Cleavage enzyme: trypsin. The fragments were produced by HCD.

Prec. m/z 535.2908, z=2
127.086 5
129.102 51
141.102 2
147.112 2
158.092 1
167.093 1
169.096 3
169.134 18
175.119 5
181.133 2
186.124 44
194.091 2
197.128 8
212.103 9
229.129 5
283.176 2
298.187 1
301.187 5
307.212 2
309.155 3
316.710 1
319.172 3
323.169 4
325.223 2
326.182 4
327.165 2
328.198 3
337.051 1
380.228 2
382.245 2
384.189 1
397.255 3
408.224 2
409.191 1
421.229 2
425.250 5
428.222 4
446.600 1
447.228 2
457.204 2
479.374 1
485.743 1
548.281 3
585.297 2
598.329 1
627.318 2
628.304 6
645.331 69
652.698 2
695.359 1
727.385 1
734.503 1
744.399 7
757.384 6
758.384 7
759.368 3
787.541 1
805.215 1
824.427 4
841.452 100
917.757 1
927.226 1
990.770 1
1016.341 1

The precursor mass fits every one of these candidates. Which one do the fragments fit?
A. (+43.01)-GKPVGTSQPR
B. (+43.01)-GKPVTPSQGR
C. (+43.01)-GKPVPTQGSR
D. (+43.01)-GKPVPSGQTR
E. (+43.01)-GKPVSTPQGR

The answer is (+43.01)-GKPVPTQGSR, option C. Compare the matched b and y ions: 9 for A, 10 for B, 12 for C, 10 for D and 9 for E.

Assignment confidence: 99%
Peak identities: y1-NH3 at 158.092, PV-CO internal at 169.134, y1 at 175.119, PV internal at 197.128, b2-NH3 at 212.103, b2 at 229.129, a3 at 298.187, b3-NH3 at 309.155, y3 at 319.172, y6 2+ at 323.169, KPV internal at 325.223, b3 at 326.182, PTQ internal at 327.165, PTQG internal at 384.189, a4 at 397.255, b4-NH3 at 408.224, y8 2+ at 421.229, b4 at 425.250, y4 at 447.228, y5 at 548.281, y6-H2O at 627.318, y6-NH3 at 628.304, y6 at 645.331, y7 at 744.399, y8-NH3 at 824.427, y8 at 841.452